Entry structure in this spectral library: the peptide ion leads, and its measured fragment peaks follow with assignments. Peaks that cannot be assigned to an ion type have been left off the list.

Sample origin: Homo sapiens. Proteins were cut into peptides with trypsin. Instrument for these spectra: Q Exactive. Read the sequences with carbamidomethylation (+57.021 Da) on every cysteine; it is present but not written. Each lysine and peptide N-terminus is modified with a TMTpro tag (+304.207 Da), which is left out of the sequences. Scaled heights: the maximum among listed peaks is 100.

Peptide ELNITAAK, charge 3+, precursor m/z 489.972
661.383 ... 100 = b3; 522.357 ... 50 = y2; 451.319 ... 44 = y1
593.393 ... 37 = y3; 434.254 ... 18 = b1; 694.441 ... 17 = y4
547.346 ... 16 = b2; 774.467 ... 15 = b4; 305.213 ... 5 = whole tag
746.472 ... 4 = a4; 633.389 ... 3 = a3; 857.502 ... 3 = b5-H2O
529.329 ... 2 = b2-H2O
Reliability: 0.99

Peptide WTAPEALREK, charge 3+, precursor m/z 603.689
663.377 ... 100 = b3; 1146.679 ... 85 = y7; 1318.762 ... 84 = y9
305.215 ... 62 = whole tag; 889.472 ... 57 = b5; 451.324 ... 56 = y1
491.293 ... 50 = b1; 460.794 ... 48 = y5++; 580.362 ... 44 = y2
719.435 ... 31 = y3-NH3; 1217.713 ... 31 = y8; 592.340 ... 25 = b2
960.508 ... 23 = b6; 463.298 ... 19 = a1; 645.368 ... 11 = b3-H2O
562.351 ... 8 = y2-H2O; 635.381 ... 7 = a3; 615.351 ... 6 = b8++
Reliability: 0.99

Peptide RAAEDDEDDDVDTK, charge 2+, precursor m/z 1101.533
1650.695 ... 100 = b12; 1436.601 ... 52 = b10; 1206.551 ... 51 = b8
847.456 ... 44 = b5; 552.364 ... 43 = y2; 1321.577 ... 33 = b9
962.481 ... 33 = b6; 766.459 ... 21 = y4; 881.487 ... 15 = y5
996.513 ... 11 = y6; 451.319 ... 8 = y1; 667.392 ... 8 = y3
732.431 ... 6 = b4; 305.213 ... 5 = whole tag; 461.314 ... 4 = b1
504.354 ... 3 = a2
Reliability: 0.99

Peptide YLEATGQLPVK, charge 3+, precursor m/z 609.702
647.441 ... 100 = y3; 1067.570 ... 41 = b7; 781.442 ... 39 = b4
451.322 ... 32 = y1; 710.404 ... 32 = b3; 550.388 ... 13 = y2
1180.653 ... 13 = b8; 882.490 ... 11 = b5; 581.362 ... 11 = b2
939.511 ... 10 = b6; 468.278 ... 8 = b1; 324.224 ... 7 = y3++
287.135 ... 7 = int TGQ; 760.525 ... 5 = y4; 1039.572 ... 4 = a7
864.478 ... 3 = b5-H2O; 305.214 ... 3 = whole tag; 921.500 ... 2 = b6-H2O
682.409 ... 1 = a3
Reliability: 0.99